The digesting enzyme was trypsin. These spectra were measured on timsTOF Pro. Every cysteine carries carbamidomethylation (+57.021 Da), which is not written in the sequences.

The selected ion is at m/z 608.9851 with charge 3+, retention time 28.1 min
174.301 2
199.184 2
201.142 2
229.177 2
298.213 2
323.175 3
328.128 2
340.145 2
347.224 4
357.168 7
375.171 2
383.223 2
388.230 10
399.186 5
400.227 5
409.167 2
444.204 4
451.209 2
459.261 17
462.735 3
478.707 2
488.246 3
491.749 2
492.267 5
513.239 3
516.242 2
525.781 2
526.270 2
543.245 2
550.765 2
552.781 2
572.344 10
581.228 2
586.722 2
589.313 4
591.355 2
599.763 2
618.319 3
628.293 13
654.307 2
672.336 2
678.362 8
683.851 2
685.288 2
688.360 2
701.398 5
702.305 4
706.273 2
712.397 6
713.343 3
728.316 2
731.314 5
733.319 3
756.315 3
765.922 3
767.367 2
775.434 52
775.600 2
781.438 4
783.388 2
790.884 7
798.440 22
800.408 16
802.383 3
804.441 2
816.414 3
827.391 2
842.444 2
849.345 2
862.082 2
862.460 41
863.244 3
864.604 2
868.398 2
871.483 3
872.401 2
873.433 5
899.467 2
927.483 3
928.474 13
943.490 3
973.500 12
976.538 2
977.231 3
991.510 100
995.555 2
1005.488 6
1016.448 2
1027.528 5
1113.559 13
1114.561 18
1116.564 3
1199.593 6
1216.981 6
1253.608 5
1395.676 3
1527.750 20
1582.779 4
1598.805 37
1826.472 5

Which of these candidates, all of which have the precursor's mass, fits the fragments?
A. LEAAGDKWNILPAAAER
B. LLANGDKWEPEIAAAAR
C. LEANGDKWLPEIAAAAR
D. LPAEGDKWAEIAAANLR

B. The matched b and y ions number 0 for A, 14 for B, 8 for C and 0 for D.

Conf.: very high
Peak identities: 388.230 -> y4, 459.261 -> y5, 572.344 -> y6, 701.398 -> y7, 798.440 -> y8, 927.483 -> y9, 1113.559 -> y10, 1527.750 -> y14, 1598.805 -> y15, 298.213 -> b3, 712.397 -> b7, 1027.528 -> b9, 1253.608 -> b11, 683.851 -> b12^2+, 1395.676 -> y13-H2O, 790.884 -> y15-H2O^2+, 199.184 -> a2
Probable second peptide in the scan: NIESPSMLSLK, charge 2, m/z 609.82; its peaks: 444.204 -> b4, 591.355 -> y5, 628.293 -> b6, 775.434 -> y7, 991.510 -> y9